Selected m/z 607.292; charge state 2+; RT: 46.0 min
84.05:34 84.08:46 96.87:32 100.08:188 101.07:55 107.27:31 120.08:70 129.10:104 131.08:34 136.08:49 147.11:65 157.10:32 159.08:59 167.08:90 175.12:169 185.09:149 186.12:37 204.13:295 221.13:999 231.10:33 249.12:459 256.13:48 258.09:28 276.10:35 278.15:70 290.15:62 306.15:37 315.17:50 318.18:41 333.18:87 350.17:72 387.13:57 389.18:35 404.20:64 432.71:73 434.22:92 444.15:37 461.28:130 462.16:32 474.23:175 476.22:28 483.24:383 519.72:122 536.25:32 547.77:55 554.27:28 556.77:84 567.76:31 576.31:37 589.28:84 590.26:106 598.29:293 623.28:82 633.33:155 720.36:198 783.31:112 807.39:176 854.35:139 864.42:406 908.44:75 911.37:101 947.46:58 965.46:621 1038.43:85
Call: TFTGSSGDTK[Carbamidomethyl]R (moderate)
Precursor neutral mass: 1212.569 Da
Fragment annotation: imm(F) 120.08; int TG-CO 131.08; int TG 159.08; y1 175.12; a2 221.13; b2 249.12; int FTG 306.15; b3 350.17; b4-H2O 389.18; y7++ 404.20; y8++ 432.71; y3 461.28; y9-H2O++ 474.23; b5-H2O 476.22; y9++ 483.24; y10-H2O++ 547.77; y10++ 556.77; y4 576.31; p-H2O++ 598.29; y5 633.33; y6 720.36; y7 807.39; b9 854.35; y8 864.42; y9-H2O 947.46; y9 965.46

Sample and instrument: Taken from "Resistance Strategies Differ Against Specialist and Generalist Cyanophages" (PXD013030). The sample: organism: Synechococcus; treatment: cyanophage infection. Protease: trypsin. The peptide ions were fragmented by HCD; the mass spectrometer was Q Exactive.